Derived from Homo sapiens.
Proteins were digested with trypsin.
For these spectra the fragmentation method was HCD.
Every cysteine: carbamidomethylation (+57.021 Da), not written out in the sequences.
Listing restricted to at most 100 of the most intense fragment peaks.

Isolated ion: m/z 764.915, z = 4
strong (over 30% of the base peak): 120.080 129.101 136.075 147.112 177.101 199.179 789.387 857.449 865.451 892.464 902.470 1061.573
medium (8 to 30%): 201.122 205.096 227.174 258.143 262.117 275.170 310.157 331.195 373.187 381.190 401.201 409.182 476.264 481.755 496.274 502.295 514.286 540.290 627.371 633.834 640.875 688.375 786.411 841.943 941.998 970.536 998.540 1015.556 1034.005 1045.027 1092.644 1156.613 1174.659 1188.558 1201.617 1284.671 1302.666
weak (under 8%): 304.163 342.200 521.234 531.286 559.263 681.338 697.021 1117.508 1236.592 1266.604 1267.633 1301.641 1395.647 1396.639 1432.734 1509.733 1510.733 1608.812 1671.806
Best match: ALAFHPVEPVLVTASEDHTLKLWNLQK - probable
Modifications: none
Formula: C142H222N36O39
Monoisotopic mass: 3055.6495 Da
Explained intensity: 39%
Backbone bonds with an ion: 12 of 26
Source protein: Striatin-3 (STRN3, Q13033)
Location: 485-511
Organism: Homo sapiens
Precursor neutral mass: 3055.631 Da
Residues the ladder does not order: A1-H5, P6-E8, A14-D17, H18-L22, N24-L25
Labelled peaks: 120.080 [imm(F)], 129.101 [y1-H2O], 147.112 [y1], 258.143 [y2-NH3], 275.170 [y2], 481.755 [b9^2], 502.295 [y4], 531.286 [b10^2], 540.290 [b5], 640.875 [y10^2], 688.375 [y5], 841.943 [y14^2], 865.451 [b8], 892.464 [y15^2], 941.998 [y16^2], 998.540 [y17^2], 1061.573 [b10], 1174.659 [b11]